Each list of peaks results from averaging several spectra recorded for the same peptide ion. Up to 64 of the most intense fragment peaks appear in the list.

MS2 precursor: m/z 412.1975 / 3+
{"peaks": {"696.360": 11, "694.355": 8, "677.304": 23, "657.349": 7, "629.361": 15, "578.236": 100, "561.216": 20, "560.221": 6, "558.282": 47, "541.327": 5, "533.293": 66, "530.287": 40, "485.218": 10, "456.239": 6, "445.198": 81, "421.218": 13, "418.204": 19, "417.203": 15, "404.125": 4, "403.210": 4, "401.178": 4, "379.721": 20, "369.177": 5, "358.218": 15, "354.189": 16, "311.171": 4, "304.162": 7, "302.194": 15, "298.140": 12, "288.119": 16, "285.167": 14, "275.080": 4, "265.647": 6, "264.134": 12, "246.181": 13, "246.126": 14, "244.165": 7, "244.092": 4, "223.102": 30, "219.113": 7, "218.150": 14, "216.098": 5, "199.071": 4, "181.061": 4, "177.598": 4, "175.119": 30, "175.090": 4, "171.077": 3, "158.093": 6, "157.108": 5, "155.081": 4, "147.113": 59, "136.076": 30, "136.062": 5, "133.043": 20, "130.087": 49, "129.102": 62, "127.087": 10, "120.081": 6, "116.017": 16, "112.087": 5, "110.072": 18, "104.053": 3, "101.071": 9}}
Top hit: RQC(cam)LVC(cam)NER
Probability correct: 99%
PTMs: carbamidomethylation on C3 and carbamidomethylation on C6
Theoretical neutral mass: 1233.5707 Da
Explained intensity: 45%
Bonds covered: 7 of 8
Protein match: Transcriptional repressor NrdR (nrdR, P0A8D0)
Residues: 29-37
Order not shown by the fragments: R1-Q2
Ion assignments: {"101.071": "imm Q", "112.087": "imm R-NH3", "133.043": "imm C(cam)", "157.108": "y1-H2O", "158.093": "y1-NH3", "175.119": "y1", "223.102": "b3^2+", "264.134": "y6^3+", "285.167": "b2", "304.162": "y2", "401.178": "y3-NH3", "404.125": "internal C(cam)NE", "417.203": "a3", "418.204": "y3", "445.198": "b3", "530.287": "a4", "558.282": "b4", "560.221": "y4-H2O", "578.236": "y4", "629.361": "a5", "657.349": "b5", "677.304": "y5"}

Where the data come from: The sample comes from Escherichia coli. The method of fragmentation was HCD.